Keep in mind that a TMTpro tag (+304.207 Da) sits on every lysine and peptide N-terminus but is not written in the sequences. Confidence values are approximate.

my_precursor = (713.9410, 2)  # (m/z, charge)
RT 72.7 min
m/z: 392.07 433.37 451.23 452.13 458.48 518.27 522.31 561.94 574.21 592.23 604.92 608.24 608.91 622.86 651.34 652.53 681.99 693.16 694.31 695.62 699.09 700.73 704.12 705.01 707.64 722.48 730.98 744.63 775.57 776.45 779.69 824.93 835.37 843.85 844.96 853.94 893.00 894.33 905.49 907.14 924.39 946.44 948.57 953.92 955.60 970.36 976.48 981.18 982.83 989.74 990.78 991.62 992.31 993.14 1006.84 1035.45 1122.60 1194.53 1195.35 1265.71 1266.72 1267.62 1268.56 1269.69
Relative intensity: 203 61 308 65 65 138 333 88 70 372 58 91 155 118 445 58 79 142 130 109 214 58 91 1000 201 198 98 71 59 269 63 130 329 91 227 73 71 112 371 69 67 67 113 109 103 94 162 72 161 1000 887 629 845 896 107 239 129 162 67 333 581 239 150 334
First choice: SSILAEAK, 99%
PTMs: only the fixed ones
Calculated monoisotopic mass: 1425.8688 Da
Mass error: -1.0 ppm
Explained intensity: 32%
Protein: ATP-dependent DNA helicase Q5 (Recql5, Q8VID5)
Residues: 868-875
Observed mass: 1425.867 Da
Labelled peaks: b(1) at 392.07; y(1)-H2O at 433.37; y(1) or a(2) at 451.23; y(7)^2 at 518.27; y(2) at 522.31; b(3)-H2O at 574.21; b(3) at 592.23; y(3) at 651.34; y(3) 13C at 652.53; parent-H2O^2 at 705.01; y(4) at 722.48; b(5) at 776.45; y(5) at 835.37; b(6) at 905.49; y(6) at 948.57; b(7) at 976.48; y(7) at 1035.45

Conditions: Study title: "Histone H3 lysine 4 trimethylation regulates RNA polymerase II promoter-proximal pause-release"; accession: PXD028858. Source species: Mus musculus. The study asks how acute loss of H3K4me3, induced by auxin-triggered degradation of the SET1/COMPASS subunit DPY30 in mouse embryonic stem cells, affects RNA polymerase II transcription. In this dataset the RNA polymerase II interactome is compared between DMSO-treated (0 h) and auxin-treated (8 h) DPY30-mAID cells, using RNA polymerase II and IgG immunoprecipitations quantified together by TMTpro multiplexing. Conditions of this sample: strain: E14 embryonic stem cells, DPY30-mAID; material: cells; extract: immunoprecipitate; mixed conditions: vehicle (DMSO) 0 h and auxin 8 h; anti-RNA polymerase II and IgG control pull-downs. The proteins underwent trypsin digestion. Acquisition details: instrument Orbitrap Fusion Lumos, fragmentation CID. Fragments were measured at unit resolution, so match them within 0.5 m/z.